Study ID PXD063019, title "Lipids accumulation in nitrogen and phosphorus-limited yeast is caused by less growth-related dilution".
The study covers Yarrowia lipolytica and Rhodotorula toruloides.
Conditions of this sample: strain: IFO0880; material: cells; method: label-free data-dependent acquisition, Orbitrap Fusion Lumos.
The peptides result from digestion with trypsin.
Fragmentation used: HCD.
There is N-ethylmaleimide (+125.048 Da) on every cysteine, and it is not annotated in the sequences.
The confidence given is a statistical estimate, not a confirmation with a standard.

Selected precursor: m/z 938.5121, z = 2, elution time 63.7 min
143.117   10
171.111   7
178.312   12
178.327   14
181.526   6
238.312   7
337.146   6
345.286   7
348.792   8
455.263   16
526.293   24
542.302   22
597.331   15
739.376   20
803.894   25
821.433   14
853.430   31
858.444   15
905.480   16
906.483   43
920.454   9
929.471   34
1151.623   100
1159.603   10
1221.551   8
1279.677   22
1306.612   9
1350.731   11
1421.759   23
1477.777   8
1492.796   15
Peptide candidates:
  AVAAAAAAQPAWAALPAAQR (prob. 90%)
PTMs: none; Formula: C84H134N26O23; Calculated monoisotopic mass: 1875.0115 Da; Mass error: -1.0 ppm; Cleavages seen: 7 of 19; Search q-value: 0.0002; Order taken from the database: A1-V2, P10-L15, P16-R20
Fragment assignments: y11+ 1151.623, b7+ 526.293, y14+ 1421.759, y12+ 1279.677, y5+ 542.302, b6+ 455.263, b8+ 597.331, y15+ 1492.796, y13+ 1350.731, a2+ 143.117, b2+ 171.111